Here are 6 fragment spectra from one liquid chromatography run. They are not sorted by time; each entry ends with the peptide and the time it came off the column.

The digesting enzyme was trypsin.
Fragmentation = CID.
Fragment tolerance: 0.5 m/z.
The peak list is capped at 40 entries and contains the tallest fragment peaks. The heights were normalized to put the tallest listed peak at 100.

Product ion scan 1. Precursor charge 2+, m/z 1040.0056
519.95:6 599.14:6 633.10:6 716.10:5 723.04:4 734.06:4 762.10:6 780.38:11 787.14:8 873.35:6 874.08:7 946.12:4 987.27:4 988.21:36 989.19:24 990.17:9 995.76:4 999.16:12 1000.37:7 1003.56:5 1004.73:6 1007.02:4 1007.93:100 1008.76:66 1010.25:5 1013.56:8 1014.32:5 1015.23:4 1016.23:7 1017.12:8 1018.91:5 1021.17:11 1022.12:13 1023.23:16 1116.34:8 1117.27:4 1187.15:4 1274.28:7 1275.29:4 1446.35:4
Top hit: (ac)-M(ox)NTDITASAKPEYPVIDR
Confidence: confident
Fragment assignments: 519.95: b4+, 599.14: y5+, 633.10: b5+, 716.10: b6-H2O+, 734.06: b6+, 762.10: y6+, 780.38: y14++, 787.14: b7-H2O+, 873.35: y7-H2O+, 874.08: b8-H2O+, 946.12: b9-NH3+, 988.21: y8+, 989.19: y8+ 13C, 1116.34: y9+, 1117.27: y9+ 13C
Eluted at 49.6 min

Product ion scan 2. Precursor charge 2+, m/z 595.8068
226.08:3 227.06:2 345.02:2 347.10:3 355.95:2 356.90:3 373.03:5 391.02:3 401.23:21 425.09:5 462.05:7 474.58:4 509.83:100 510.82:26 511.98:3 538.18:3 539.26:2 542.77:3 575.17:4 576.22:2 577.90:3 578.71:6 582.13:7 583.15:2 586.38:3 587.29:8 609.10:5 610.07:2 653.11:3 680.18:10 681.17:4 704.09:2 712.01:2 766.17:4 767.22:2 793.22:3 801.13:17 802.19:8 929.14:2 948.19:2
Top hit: GDPQIAALYDK
Confidence: confident
Fragment assignments: 425.09: y3+, 509.83: y9++, 538.18: y4+, 582.13: b6+, 583.15: b6+ 13C, 609.10: y5+, 610.07: y5+ 13C, 653.11: b7+, 680.18: y6+, 681.17: y6+ 13C, 766.17: b8+, 767.22: b8+ 13C, 793.22: y7+, 929.14: b9+
Eluted at 42.3 min

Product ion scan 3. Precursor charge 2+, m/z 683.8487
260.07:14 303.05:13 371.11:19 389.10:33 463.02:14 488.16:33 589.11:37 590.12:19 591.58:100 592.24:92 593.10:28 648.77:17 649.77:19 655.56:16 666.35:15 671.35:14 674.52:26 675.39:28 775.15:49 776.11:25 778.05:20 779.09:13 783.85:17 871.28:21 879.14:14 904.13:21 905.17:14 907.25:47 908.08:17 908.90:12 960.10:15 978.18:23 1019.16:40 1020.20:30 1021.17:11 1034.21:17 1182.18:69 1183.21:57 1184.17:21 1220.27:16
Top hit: ALYDEWTVELK
Confidence: confident
Fragment assignments: 260.07: y2+, 371.11: y3-H2O+, 389.10: y3+, 463.02: b4+, 488.16: y4+, 589.11: y5+, 590.12: y5+ 13C, 591.58: y9++, 674.52: precursor-H2O++, 775.15: y6+, 776.11: y6+ 13C, 778.05: b6+, 779.09: b6+ 13C, 879.14: b7+, 904.13: y7+, 905.17: y7+ 13C, 960.10: b8-H2O+, 978.18: b8+, 1019.16: y8+, 1020.20: y8+ 13C, 1182.18: y9+, 1183.21: y9+ 13C, 1220.27: b10+
Eluted at 65.8 min

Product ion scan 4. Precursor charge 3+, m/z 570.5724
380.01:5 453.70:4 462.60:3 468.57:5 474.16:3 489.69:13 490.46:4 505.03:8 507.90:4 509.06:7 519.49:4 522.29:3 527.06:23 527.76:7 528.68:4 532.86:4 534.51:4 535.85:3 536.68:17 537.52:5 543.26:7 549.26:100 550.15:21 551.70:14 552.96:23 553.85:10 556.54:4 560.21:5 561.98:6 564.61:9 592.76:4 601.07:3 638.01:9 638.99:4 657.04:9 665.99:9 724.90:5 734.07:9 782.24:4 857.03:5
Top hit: (ac)-AEHEESKAESM(ox)M(ox)EK
Confidence: confident
Fragment assignments: 380.01: b3+, 462.60: b8++, 489.69: y12+++, 509.06: b4+, 527.06: b9++, 536.68: y9++, 552.96: y4-NH3+, 553.85: y4-NH3+ 13C, 564.61: precursor-H2O+++, 601.07: y10++, 638.01: b5+, 657.04: y5+, 665.99: y11++, 734.07: y12++, 782.24: b13++, 857.03: y7+
Eluted at 17.9 min

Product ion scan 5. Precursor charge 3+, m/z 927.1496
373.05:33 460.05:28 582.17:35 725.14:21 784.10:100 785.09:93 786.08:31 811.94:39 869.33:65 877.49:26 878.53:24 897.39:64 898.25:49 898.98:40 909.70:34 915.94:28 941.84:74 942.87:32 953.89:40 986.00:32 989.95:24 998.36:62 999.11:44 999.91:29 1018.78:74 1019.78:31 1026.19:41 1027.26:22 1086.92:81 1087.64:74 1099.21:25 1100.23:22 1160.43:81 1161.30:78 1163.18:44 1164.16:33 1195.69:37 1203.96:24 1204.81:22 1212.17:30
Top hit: SSGDLFHELLLYQLHEIPNISPEK
Confidence: confident
Fragment assignments: 373.05: y3+, 460.05: y4+ or b5+, 582.17: y10++, 725.14: y18+++, 784.10: y7+, 877.49: b15++, 897.39: y15++ or y8+, 941.84: b16++, 953.89: y16++, 986.00: b9+, 989.95: b17-NH3++ or b17-H2O++, 998.36: b17++, 1018.78: y17++, 1026.19: y9+, 1027.26: y9+ 13C, 1086.92: y18++, 1099.21: b10+, 1160.43: y19++ or b20++, 1163.18: y10+, 1164.16: y10+ 13C, 1203.96: b21++, 1212.17: b11+
Eluted at 82.2 min

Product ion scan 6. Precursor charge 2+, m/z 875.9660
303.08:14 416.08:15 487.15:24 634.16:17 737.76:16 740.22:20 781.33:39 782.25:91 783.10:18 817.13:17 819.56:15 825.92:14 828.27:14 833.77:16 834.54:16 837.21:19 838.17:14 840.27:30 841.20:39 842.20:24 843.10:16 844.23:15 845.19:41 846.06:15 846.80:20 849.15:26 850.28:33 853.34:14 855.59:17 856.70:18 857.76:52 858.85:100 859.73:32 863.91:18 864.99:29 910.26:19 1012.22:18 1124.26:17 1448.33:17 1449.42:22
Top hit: GMPLEVITEFFALGAR
Confidence: confident
Fragment assignments: 303.08: y3+, 416.08: y4+, 487.15: y5+, 634.16: y6+, 740.22: b7+, 781.33: y7+, 782.25: y14++, 841.20: b8+, 842.20: b8+ 13C, 910.26: y8+, 1124.26: y10+
Eluted at 101.1 min